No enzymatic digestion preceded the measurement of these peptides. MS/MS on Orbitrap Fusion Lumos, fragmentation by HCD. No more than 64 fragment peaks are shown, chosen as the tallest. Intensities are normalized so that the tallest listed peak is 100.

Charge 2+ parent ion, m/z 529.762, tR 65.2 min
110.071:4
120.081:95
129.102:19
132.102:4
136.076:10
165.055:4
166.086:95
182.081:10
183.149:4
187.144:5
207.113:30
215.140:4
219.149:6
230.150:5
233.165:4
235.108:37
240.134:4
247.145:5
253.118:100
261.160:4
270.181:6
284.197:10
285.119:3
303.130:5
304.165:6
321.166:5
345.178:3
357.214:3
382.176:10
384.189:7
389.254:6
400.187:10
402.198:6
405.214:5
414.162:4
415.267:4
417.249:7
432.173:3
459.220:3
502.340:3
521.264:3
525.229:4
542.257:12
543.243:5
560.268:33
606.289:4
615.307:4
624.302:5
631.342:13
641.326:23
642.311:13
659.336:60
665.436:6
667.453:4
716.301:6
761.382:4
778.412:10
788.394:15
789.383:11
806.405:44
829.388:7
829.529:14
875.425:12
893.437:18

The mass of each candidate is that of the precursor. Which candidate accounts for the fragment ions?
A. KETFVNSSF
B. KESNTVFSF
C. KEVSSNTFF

B: KESNTVFSF. Matched fragment ions of the b and y series: 4 for A, 9 for B and 3 for C.

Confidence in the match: 99%
Peaks accounted for: 120.081 Imm-F, 166.086 y1+, 219.149 internal VF-CO, 230.150 a2+, 235.108 y2-H2O+, 240.134 b2-H2O+, 247.145 internal VF, 253.118 y2+, 285.119 internal SNT-H2O, 303.130 internal SNT, 321.166 b6-H2O++, 345.178 b3+, 382.176 y3-H2O+, 400.187 y3+, 402.198 internal SNTV, 432.173 internal ESNT, 459.220 b4+, 542.257 b5-H2O+, 543.243 b5-NH3+, 560.268 b5+, 631.342 a6+, 641.326 b6-H2O+, 642.311 b6-NH3+, 659.336 b6+, 778.412 a7+, 788.394 b7-H2O+, 789.383 b7-NH3+, 806.405 b7+, 875.425 b8-H2O+, 893.437 b8+